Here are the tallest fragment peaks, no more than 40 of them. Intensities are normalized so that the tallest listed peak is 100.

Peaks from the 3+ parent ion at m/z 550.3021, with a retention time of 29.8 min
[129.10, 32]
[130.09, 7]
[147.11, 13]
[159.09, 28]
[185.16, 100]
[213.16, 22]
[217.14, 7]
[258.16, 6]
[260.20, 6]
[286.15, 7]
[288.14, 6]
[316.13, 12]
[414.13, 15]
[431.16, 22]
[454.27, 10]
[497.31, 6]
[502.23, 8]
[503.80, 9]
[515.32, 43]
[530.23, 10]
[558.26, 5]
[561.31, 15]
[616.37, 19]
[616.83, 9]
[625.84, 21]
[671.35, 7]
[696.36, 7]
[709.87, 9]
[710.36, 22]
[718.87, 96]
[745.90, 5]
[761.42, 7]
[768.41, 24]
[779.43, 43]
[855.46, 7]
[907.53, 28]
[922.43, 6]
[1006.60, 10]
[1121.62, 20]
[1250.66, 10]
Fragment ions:
- 185.16: a2+
- 718.87: y12++
- 515.32: y5+
- 779.43: y7+
- 129.10: y1-H2O+
- 159.09: imm(W)
- 907.53: y8+
- 768.41: y13++
- 710.36: y12-NH3++
- 431.16: WED internal
- 213.16: b2+
- 625.84: y11++
- 1121.62: y10+
- 616.37: y6+
- 561.31: y10++
- 147.11: y1+
- 316.13: WE internal
- 1006.60: y9+
- 454.27: y8++
- 530.23: VWED internal
- 1250.66: y11+
- 709.87: y12-H2O++
- 503.80: y9++
- 616.83: y11-H2O++
- 286.15: VW internal
- 761.42: y7-H2O+
- 130.09: y1-NH3+
- 260.20: y2+
- 258.16: y5++
- 497.31: y5-H2O+
- 288.14: WE-CO internal
Leading candidate: LVWEDVKYTPGTLK (very strong, 99%)
Mods: none | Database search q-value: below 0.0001 | Residues whose order the peaks leave open: P10-T12

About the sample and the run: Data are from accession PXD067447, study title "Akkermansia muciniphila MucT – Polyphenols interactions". The origin of the sample is Akkermansia muciniphila ATCC BAA-835. Sample details: strain: MucT (ATCC BAA-835); material: cells; medium: basal medium; treatment: vehicle control; time: 21 h. Cleavage enzyme: trypsin. The measurements used Orbitrap Exploris 480 as the mass spectrometer and HCD for fragmentation.